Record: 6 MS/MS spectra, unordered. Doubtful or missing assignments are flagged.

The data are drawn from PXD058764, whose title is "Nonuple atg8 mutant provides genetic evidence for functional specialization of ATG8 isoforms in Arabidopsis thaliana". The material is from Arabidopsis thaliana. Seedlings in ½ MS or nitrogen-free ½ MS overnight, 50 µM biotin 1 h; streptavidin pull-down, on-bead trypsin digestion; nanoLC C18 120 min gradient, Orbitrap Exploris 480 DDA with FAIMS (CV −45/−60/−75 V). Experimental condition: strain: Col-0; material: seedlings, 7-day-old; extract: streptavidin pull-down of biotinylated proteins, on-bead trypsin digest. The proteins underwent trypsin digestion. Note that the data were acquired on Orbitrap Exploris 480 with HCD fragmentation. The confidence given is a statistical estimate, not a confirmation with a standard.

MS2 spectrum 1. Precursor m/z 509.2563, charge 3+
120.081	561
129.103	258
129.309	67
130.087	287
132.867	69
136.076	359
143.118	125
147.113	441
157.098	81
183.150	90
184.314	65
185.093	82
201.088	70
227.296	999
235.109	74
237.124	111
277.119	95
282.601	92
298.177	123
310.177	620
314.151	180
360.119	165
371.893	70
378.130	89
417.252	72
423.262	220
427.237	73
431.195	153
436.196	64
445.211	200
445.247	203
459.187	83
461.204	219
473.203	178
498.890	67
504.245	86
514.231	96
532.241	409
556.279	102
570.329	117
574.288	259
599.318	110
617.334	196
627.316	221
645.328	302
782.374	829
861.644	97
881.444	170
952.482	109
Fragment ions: [(147.113, "y(1) +K"), (310.177, "y(2) +Y"), (423.262, "y(3) +L"), (570.329, "y(4) +F"), (782.374, "y(6) +D(-h2o)D"), (881.444, "y(7) +V"), (952.482, "y(8) +A"), (298.177, "b(3) +IPS"), (445.247, "b(4) +F"), (574.288, "b(5) +E"), (645.328, "b(6) +A"), (129.103, "y(1)-H2O"), (130.087, "y(1)-NH3"), (427.237, "b(4)-H2O"), (556.279, "b(5)-H2O"), (627.316, "b(6)-H2O"), (183.150, "a(2)"), (417.252, "a(4)"), (617.334, "a(6)"), (157.098, "internal PS-CO"), (185.093, "internal PS"), (201.088, "internal EA"), (235.109, "internal SF"), (277.119, "internal FE"), (360.119, "internal D(-h2o)DF"), (459.187, "internal VD(-h2o)DF"), (461.204, "internal PSFE"), (473.203, "internal D(-h2o)DFL"), (532.241, "internal PSFEA"), (120.081, "immonium F"), (136.076, "immonium Y")]
Best hit: IPSFEAVD(-h2o)DFLYK
Certainty: 45%
Also possible: IPSFEAVDD(-h2o)FLYK (prob. 45%)

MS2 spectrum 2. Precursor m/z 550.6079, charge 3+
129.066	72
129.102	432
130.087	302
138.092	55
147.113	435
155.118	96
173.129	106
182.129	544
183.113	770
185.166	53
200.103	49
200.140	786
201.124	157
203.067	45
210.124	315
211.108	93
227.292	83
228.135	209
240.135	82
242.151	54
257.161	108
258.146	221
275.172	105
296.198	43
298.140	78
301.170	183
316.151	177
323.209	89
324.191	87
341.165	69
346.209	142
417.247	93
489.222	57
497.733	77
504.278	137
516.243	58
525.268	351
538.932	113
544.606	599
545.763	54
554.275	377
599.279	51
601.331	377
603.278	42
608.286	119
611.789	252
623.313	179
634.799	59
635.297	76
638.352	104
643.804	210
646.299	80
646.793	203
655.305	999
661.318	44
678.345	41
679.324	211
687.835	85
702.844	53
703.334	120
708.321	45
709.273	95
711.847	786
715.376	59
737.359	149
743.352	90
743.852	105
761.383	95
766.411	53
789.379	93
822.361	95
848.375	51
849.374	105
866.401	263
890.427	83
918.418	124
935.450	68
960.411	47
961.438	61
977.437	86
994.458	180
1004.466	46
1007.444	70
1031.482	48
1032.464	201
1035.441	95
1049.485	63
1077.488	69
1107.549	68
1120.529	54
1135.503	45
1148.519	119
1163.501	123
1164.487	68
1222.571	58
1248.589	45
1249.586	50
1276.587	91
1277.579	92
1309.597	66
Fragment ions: [(147.113, "y(1) +K"), (275.172, "y(2) +Q"), (138.092, "y(2)++"), (346.209, "y(3) +A"), (417.247, "y(4) +A"), (504.278, "y(5) +S"), (601.331, "y(6) +P"), (301.170, "y(6)++"), (715.376, "y(7) +N"), (866.401, "y(8) +E(na)"), (994.458, "y(9) +Q"), (497.733, "y(9)++"), (1107.549, "y(10) +L"), (554.275, "y(10)++"), (1222.571, "y(11) +D"), (611.789, "y(11)++"), (1309.597, "y(12) +S"), (655.305, "y(12)++"), (711.847, "y(13)++ +L"), (761.383, "y(14)++ +V"), (228.135, "b(2) +QV"), (935.450, "b(8)"), (1049.485, "b(9) +N"), (129.102, "y(1)-H2O"), (130.087, "y(1)-NH3"), (257.161, "y(2)-H2O"), (258.146, "y(2)-NH3"), (849.374, "y(8)-NH3"), (977.437, "y(9)-NH3"), (489.222, "y(9)-NH3++"), (545.763, "y(10)-NH3++"), (603.278, "y(11)-NH3++"), (646.299, "y(12)-H2O++"), (646.793, "y(12)-NH3++"), (702.844, "y(13)-H2O++"), (703.334, "y(13)-NH3++"), (210.124, "b(2)-H2O"), (211.108, "b(2)-NH3"), (323.209, "b(3)-H2O"), (324.191, "b(3)-NH3"), (525.268, "b(5)-H2O"), (638.352, "b(6)-H2O"), (766.411, "b(7)-H2O"), (918.418, "b(8)-NH3"), (1031.482, "b(9)-H2O"), (1032.464, "b(9)-NH3"), (200.140, "a(2)"), (544.606, "precursor-H2O+++"), (173.129, "internal LS-CO"), (183.113, "internal LS-H2O"), (200.103, "internal AQ"), (201.124, "internal LS"), (203.067, "internal SD"), (242.151, "internal LQ"), (298.140, "internal LSD-H2O"), (316.151, "internal LSD")]
Best hit: QVLSDLQENPSAAQK with a sodium ion in place of a proton (+21.982 Da); the site is not settled
Certainty: 90%

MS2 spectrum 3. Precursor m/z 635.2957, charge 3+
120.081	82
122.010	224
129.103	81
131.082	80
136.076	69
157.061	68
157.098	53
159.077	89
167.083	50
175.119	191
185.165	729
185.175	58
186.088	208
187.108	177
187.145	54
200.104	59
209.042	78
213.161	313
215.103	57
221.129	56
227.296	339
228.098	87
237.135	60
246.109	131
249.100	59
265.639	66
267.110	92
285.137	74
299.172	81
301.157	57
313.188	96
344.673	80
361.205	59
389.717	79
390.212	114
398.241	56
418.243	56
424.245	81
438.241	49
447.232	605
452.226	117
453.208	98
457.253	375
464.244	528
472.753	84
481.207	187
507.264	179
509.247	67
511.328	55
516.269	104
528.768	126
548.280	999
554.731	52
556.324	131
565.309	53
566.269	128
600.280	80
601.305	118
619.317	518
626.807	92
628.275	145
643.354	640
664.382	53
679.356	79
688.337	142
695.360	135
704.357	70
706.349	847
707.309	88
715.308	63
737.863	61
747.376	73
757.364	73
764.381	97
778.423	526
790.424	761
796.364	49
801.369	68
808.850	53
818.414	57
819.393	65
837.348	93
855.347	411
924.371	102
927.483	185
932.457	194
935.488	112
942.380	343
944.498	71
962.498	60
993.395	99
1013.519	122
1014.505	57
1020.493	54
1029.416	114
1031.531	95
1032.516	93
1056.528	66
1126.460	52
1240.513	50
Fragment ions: [(175.119, "y(1) +R"), (390.212, "y(3) +TN"), (447.232, "y(4) +G"), (548.280, "y(5) +T"), (619.317, "y(6) +A"), (706.349, "y(7) +S"), (855.347, "y(8) +C(mmts)"), (942.380, "y(9) +S"), (1029.416, "y(10) +S"), (1126.460, "y(11) +P"), (1240.513, "y(13) +GG"), (213.161, "b(2) +VL"), (398.241, "b(4) +GQ"), (511.328, "b(5) +L"), (664.382, "b(6) +H(ox)"), (361.205, "b(7)++ +G"), (778.423, "b(8) +G"), (389.717, "b(8)++"), (438.241, "b(9)++ +P"), (265.639, "y(5)-H2O++"), (601.305, "y(6)-H2O"), (301.157, "y(6)-H2O++"), (688.337, "y(7)-H2O"), (344.673, "y(7)-H2O++"), (924.371, "y(9)-H2O"), (554.731, "y(11)-H2O++"), (808.850, "y(16)-H2O++"), (944.498, "b(10)-H2O"), (472.753, "b(10)-H2O++"), (1031.531, "b(11)-H2O"), (1032.516, "b(11)-NH3"), (516.269, "b(11)-H2O++"), (185.165, "a(2)"), (131.082, "internal SA-CO"), (159.077, "internal SA"), (186.088, "internal GQ"), (299.172, "internal LGQ"), (452.226, "internal GQLH(ox)")]
Best hit: VLGQLH(ox)GGPSSC(mmts)SATGTNR
Certainty: 90%
Theoretical neutral mass: 1902.8676 Da | Stretches of unproven order: V1-L2, G3-Q4, T17-N18

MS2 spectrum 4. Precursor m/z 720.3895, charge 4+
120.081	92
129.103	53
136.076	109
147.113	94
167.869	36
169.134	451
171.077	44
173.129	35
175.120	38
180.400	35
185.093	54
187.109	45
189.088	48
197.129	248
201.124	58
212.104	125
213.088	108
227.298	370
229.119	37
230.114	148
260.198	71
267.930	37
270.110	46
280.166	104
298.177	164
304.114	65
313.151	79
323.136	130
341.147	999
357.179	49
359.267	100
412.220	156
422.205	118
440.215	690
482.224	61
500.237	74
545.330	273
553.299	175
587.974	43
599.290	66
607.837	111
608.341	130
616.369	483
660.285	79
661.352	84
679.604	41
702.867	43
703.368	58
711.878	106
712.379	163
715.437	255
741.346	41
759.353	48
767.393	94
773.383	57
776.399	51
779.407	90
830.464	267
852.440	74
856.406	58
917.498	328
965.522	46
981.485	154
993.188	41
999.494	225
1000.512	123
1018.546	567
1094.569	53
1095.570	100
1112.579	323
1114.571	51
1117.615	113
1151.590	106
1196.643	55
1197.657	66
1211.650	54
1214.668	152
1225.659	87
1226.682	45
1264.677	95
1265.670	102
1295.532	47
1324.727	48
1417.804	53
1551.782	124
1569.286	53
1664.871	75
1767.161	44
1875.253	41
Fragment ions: [(147.113, "y(1) +K"), (260.198, "y(2) +L"), (359.267, "y(3) +V"), (545.330, "y(5) +GE"), (616.369, "y(6) +A"), (715.437, "y(7) +V"), (830.464, "y(8) +D"), (917.498, "y(9) +S"), (1018.546, "y(10) +T"), (1117.615, "y(11) +V"), (1214.668, "y(12) +P"), (607.837, "y(12)++"), (213.088, "b(2) +(+26)-EG"), (341.147, "b(3) +Q"), (440.215, "b(4) +V"), (553.299, "b(5) +I"), (773.383, "b(7) +GY"), (1151.590, "b(10) +LHQ"), (1264.677, "b(11) +L"), (661.352, "b(12)++ +G"), (711.878, "b(13)++ +T"), (1551.782, "b(14) +E"), (776.399, "b(14)++"), (1664.871, "b(15) +L"), (129.103, "y(1)-H2O"), (1211.650, "y(23)-NH3++"), (1324.727, "y(25)-H2O++"), (323.136, "b(3)-H2O"), (422.205, "b(4)-H2O"), (702.867, "b(13)-H2O++"), (703.368, "b(13)-NH3++"), (767.393, "b(14)-H2O++"), (185.093, "a(2)"), (313.151, "a(3)"), (412.220, "a(4)"), (169.134, "internal PV-CO"), (171.077, "internal TS-H2O"), (173.129, "internal VT-CO"), (189.088, "internal TS"), (197.129, "internal PV"), (201.124, "internal VT"), (229.119, "internal EV"), (280.166, "internal PVT-H2O"), (298.177, "internal PVT"), (304.114, "internal TSD"), (357.179, "internal VAGE"), (500.237, "internal PVTSD"), (136.076, "immonium Y"), (608.341, "y(12)++ iso1"), (712.379, "b(13)++ iso1"), (1265.670, "b(11) iso1")]
Best hit: (+26)-EGQVIGYLHQLGTELPVTSDVAGEVLK
Certainty: 85%
Theoretical neutral mass: 2877.5124 Da | Stretches of unproven order: E1-G2, G6-Y7, L8-Q10, G23-E24

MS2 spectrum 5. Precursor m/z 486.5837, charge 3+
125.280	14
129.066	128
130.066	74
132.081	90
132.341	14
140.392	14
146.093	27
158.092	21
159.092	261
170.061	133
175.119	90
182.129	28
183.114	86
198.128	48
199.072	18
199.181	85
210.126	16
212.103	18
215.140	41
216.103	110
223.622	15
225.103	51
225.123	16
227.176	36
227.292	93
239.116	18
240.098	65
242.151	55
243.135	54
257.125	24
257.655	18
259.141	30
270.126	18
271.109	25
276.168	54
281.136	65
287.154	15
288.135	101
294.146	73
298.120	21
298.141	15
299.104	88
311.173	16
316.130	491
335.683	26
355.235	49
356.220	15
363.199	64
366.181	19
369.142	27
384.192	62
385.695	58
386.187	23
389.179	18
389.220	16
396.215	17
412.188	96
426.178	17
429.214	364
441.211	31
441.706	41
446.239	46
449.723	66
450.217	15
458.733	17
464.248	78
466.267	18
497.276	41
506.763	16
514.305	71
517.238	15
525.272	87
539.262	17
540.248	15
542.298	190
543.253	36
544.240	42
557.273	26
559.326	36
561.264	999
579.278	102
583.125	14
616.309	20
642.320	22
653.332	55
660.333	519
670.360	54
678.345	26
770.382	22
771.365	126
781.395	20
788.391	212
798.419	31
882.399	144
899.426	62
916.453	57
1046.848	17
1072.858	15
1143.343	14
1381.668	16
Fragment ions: no ion series assigned
Best hit: none found

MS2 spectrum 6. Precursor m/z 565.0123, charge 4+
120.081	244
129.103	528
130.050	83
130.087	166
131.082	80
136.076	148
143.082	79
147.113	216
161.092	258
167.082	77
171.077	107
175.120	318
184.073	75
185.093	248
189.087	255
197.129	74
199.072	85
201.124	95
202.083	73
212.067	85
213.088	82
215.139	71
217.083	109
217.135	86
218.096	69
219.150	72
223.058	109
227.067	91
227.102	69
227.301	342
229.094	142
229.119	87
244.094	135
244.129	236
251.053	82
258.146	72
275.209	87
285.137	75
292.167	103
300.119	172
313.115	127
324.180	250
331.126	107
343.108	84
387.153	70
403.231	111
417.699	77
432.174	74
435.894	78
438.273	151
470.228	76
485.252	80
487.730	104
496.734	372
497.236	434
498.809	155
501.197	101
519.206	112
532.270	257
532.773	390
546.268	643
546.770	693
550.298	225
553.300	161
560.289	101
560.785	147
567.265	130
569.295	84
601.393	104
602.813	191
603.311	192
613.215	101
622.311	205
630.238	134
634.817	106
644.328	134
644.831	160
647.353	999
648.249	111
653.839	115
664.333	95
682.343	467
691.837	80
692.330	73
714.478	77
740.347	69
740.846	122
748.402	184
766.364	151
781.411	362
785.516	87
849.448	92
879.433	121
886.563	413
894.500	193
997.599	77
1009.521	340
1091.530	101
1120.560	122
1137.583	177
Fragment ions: [(147.113, "y(1) +K"), (275.209, "y(2) +K"), (438.273, "y(3) +Y"), (553.300, "y(4) +D"), (682.343, "y(5) +E"), (781.411, "y(6) +V"), (894.500, "y(7) +L"), (1009.521, "y(8) +D"), (1137.583, "y(9) +Q"), (569.295, "y(9)++"), (634.817, "y(10)++ +M"), (691.837, "y(11)++ +N"), (189.087, "b(2) +TS"), (432.174, "b(4) +Q(deam)N"), (519.206, "b(5) +S"), (648.249, "b(6) +E"), (129.103, "y(1)-H2O"), (130.087, "y(1)-NH3"), (664.333, "y(5)-H2O"), (1120.560, "y(9)-NH3"), (560.289, "y(9)-H2O++"), (560.785, "y(9)-NH3++"), (740.347, "y(12)-NH3++"), (171.077, "b(2)-H2O"), (300.119, "b(3)-H2O"), (501.197, "b(5)-H2O"), (630.238, "b(6)-H2O"), (161.092, "a(2)"), (313.115, "internal SQ(deam)N-H2O"), (331.126, "internal SQ(deam)N"), (136.076, "immonium Y"), (740.846, "y(12)-NH3++ iso1")]
Best hit: TSQ(deam)NSELNNMQDLVEDYKK
Certainty: 70%
Also possible: TSQN(deam)SELNNMQDLVEDYKK (prob. 30%)